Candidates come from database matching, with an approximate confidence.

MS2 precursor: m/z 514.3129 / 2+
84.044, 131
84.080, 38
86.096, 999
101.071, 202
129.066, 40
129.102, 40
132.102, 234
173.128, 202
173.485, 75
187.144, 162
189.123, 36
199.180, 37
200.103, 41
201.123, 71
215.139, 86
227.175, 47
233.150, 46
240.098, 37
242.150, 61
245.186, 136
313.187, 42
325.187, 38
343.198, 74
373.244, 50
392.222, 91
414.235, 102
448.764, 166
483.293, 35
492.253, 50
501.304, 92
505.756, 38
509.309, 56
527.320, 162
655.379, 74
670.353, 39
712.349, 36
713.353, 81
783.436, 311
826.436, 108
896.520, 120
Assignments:
mz,ion
132.102,y1 +L
245.186,y2 +L
373.244,y3 +Q
501.304,y4 +Q
215.139,b2 +TL
343.198,b3 +Q
414.235,b4 +A
527.320,b5 +L
655.379,b6 +Q
783.436,b7 +Q
896.520,b8 +L
227.175,y2-H2O
483.293,y4-H2O
325.187,b3-H2O
509.309,b5-H2O
187.144,a2
200.103,internal QA
242.150,internal LQ
313.187,internal LQA
84.044,imm. Q-NH3
86.096,imm. L/I
101.071,imm. Q
Match: TLQALQQLL, very high
Modified residues: none
Theoretical neutral mass: 1026.6073 Da
Precursor error: +3.8 ppm
Share of listed intensity explained: 73%
Cleavages seen: 7 of 8
Protein match: Mediator of RNA polymerase II transcription subunit 16 (MED16, Q9Y2X0)
Protein's organism: Homo sapiens
Precursor neutral mass: 1026.611 Da
Order not shown by the fragments: T1-L2

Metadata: The material is from Homo sapiens. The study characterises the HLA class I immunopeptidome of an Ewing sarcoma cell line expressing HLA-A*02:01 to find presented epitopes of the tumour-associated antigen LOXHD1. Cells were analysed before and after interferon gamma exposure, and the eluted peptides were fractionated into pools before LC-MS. Recorded for this sample: run type: fraction series; strain: SK-N-MC expressing HLA-A*02:01; material: cells; health: Ewing sarcoma; treatment: interferon gamma; dose: 100 IU/mL; time: 24 h; extract: HLA class I peptides (bb7.2 immunoprecipitation); fraction: 3. Protease: none. Setup: Orbitrap Fusion, HCD.